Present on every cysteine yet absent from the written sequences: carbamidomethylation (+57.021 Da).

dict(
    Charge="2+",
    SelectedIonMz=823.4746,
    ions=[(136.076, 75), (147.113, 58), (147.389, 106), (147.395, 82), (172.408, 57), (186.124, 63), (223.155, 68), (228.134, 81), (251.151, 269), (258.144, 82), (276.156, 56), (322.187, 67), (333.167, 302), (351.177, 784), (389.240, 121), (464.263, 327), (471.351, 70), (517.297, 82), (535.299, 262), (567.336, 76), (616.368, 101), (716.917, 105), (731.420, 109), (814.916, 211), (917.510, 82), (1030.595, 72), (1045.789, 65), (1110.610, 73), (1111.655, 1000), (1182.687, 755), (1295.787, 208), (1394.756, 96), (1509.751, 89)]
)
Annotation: y(1) at 147.11 | a(2) at 186.12 | int(HL-CO) at 223.16 | int(VQ) at 228.13 | int(HL) at 251.15 | y(2)-H2O at 258.14 | y(2) at 276.16 | int(HLA) at 322.19 | b(3)-H2O at 333.17 | b(3) at 351.18 | y(3) at 389.24 | b(4) at 464.26 | y(4) at 517.30 | b(5) at 535.30 | y(5) at 616.37 | y(12)^2+ at 716.92 | b(7) at 731.42 | b(8) at 917.51 | b(9) at 1030.60 | y(9) at 1111.66 | y(10) at 1182.69 | y(11) at 1295.79
Proposed peptide: NVHLAPVWLVQLEK - confident
Formula: C78H124N20O19; Calculated monoisotopic mass: 1644.9352 Da; Precursor mass error: -0.3 ppm; Backbone bonds with an ion: 11 of 13; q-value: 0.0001; Measured neutral mass: 1644.935 Da; Order not shown by the fragments: N1-V2, P6-V7

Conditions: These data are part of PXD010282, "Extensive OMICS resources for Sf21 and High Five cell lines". Species in the dataset: Spodoptera frugiperda and Trichoplusia ni. Conditions of this sample: strain: High Five; material: cells; extract: tryptic peptides, high pH reversed-phase prefractionated; method: MaxQuant Andromeda peak list, HCD FTMS. Enzyme: trypsin. These are deconvoluted peaks, so an ion of higher charge, the precursor included, can appear at its 1+ m/z.